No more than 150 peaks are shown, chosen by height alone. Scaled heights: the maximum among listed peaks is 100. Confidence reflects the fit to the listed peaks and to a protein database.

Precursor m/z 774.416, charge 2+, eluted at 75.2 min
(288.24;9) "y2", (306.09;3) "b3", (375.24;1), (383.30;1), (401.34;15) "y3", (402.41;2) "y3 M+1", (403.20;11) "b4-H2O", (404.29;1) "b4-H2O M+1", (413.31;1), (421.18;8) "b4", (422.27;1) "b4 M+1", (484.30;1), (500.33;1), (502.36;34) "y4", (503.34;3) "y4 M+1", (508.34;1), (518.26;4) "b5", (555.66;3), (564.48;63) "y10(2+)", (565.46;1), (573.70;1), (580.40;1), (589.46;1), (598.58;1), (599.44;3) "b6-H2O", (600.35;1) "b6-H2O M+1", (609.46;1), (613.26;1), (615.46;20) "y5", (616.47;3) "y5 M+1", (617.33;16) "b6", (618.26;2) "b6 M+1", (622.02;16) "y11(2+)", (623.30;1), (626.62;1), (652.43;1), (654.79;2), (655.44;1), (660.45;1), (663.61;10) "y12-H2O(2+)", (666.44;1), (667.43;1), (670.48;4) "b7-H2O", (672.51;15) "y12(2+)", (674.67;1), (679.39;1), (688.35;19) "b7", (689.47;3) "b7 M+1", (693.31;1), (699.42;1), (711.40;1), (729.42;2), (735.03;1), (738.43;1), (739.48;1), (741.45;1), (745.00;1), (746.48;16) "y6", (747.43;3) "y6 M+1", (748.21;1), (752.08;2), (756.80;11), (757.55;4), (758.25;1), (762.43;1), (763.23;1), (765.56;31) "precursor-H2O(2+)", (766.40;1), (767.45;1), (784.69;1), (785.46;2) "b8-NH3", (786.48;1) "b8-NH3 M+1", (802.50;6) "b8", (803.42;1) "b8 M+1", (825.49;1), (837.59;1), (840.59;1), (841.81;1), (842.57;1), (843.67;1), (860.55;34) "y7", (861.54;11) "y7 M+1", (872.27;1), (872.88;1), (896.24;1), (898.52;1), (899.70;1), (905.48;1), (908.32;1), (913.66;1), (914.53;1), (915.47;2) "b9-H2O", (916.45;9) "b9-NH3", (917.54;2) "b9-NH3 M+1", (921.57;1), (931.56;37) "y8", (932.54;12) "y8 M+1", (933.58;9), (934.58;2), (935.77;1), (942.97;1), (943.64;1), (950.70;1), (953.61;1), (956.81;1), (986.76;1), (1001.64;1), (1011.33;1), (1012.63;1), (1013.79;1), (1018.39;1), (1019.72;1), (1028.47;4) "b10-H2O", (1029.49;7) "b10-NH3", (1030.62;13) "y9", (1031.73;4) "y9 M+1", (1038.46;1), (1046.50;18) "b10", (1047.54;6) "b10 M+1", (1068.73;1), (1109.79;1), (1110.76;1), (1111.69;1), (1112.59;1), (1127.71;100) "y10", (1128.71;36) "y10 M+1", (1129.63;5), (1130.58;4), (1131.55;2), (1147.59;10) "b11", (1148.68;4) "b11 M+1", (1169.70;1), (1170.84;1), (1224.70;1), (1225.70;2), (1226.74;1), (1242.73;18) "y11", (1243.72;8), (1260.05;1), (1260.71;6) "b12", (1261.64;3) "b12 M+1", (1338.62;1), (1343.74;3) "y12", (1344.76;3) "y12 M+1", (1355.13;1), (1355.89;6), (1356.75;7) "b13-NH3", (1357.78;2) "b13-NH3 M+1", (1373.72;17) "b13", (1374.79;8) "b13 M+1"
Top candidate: GFTDPVANMLTLIR
Confidence in the match: secure
Modifications: none | Elemental formula: C69H114N18O20S | Theoretical neutral mass: 1546.8177 Da | Share of listed intensity explained: 85% | Bond coverage: 12 of 13 | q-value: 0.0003 | Observed mass: 1546.817 Da | Residues whose order the peaks leave open: G1-F2

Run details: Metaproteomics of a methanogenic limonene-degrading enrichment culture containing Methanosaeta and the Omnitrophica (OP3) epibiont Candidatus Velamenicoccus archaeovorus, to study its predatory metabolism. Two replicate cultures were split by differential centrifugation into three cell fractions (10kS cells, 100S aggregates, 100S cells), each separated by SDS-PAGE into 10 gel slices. The sample: run type: fraction series; organism: Methanosaeta and Candidatus Velamenicoccus archaeovorus (enrichment culture); material: cells; medium: methanogenic medium with limonene as carbon source; fraction: gel slice 10. Digestion enzyme: trypsin. Data were collected with CID fragmentation on LTQ Orbitrap Velos. Fragments were measured at unit resolution, so match them within 0.5 m/z.